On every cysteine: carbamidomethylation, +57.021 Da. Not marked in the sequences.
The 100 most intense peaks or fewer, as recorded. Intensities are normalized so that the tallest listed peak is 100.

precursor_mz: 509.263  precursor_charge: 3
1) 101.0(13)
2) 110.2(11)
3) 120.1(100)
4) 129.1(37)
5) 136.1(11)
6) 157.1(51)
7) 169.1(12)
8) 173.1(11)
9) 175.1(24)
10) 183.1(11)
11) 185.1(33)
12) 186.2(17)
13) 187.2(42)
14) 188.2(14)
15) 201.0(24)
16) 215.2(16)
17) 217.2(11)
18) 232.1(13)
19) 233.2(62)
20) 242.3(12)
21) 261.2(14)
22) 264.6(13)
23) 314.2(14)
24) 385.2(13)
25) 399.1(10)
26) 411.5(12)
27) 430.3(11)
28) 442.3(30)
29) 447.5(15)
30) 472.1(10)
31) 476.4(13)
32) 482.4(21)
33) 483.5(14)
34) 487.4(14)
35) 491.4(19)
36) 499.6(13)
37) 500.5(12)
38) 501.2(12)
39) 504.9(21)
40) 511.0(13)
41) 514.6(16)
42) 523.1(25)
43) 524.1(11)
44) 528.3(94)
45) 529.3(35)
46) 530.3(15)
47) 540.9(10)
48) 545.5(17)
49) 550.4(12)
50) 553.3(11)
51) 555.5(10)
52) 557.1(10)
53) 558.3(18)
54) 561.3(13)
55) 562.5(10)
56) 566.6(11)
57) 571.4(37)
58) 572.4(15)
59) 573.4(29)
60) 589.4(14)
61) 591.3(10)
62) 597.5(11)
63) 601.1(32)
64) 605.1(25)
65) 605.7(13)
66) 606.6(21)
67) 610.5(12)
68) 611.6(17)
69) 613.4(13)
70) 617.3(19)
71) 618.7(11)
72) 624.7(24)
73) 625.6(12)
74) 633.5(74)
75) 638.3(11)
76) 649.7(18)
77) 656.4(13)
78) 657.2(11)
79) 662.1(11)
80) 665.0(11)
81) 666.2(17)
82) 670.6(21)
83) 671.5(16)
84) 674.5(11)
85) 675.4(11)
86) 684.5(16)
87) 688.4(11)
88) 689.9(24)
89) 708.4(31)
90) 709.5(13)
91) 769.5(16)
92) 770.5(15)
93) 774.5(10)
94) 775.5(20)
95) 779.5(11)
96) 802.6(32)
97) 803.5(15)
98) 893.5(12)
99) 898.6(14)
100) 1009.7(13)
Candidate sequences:
* FLGSLDNAHEGPIR - 0.99
Matched intensity: 30%; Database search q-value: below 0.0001; Precursor neutral mass: 1524.767 Da; Order taken from the database: G11-I13
Fragment ions: imm H (110.2); imm F (120.1); y1-H2O (157.1); y1 (175.1); a2 (233.2); b2 (261.2); y4 (442.3); y8++ (447.5); y9++ (504.9); y10++ (561.3); y5 (571.4); y5 isotope (572.4); y11++ (605.1); y12++ (633.5); y13++ (689.9); y6 (708.4); y6 isotope (709.5); y7 (779.5); y8 (893.5)

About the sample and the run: The sample was obtained from Toxoplasma gondii. For digestion, trypsin was used. Note that the instrument was Orbitrap Eclipse. The fragment scans are low resolution (about ±0.5 m/z).